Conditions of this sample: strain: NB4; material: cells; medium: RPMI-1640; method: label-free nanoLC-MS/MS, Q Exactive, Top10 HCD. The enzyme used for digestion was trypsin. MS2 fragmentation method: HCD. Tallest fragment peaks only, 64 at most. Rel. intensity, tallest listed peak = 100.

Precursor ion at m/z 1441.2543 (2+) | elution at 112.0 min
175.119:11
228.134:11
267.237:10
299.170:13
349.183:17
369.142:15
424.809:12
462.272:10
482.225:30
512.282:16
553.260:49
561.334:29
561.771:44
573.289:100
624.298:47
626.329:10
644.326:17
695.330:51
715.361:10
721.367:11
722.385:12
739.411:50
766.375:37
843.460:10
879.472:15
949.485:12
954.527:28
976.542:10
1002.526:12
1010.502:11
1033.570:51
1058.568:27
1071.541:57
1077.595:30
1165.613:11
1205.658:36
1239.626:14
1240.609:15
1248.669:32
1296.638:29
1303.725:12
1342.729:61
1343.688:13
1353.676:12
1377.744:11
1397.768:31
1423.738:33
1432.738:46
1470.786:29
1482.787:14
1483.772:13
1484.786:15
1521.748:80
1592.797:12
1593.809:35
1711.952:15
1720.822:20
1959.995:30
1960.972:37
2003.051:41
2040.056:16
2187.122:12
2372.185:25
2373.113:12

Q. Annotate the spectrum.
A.
| m/z | ion |
|---|---|
| 175.119 | y1 +R |
| 349.183 | y3 +SS |
| 561.334 | y5 +LV |
| 1077.595 | y9 |
| 1205.658 | y10 +Q |
| 1342.729 | y11 +H |
| 1470.786 | y12 +Q |
| 1711.952 | y14 +QL |
| 2003.051 | y16 +YQ |
| 1058.568 | y17++ +L |
| 369.142 | b3 +(pyro)-QQE |
| 482.225 | b4 +L |
| 553.260 | b5 +A |
| 624.298 | b6 +A |
| 695.330 | b7 +A |
| 766.375 | b8 +A |
| 879.472 | b9 +L |
| 1248.669 | y22-NH3++ |
| 1521.748 | b14-H2O |
| 1432.738 | p-NH3++ |

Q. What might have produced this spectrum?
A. (pyro)-QQELAAAALYQQLQHQQFLQLVSSR
Probability: 99%

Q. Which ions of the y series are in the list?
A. y1, y3, y5, y9, y10, y11, y12, y14, y16 and y17.

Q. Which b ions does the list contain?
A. b3, b4, b5, b6, b7, b8 and b9.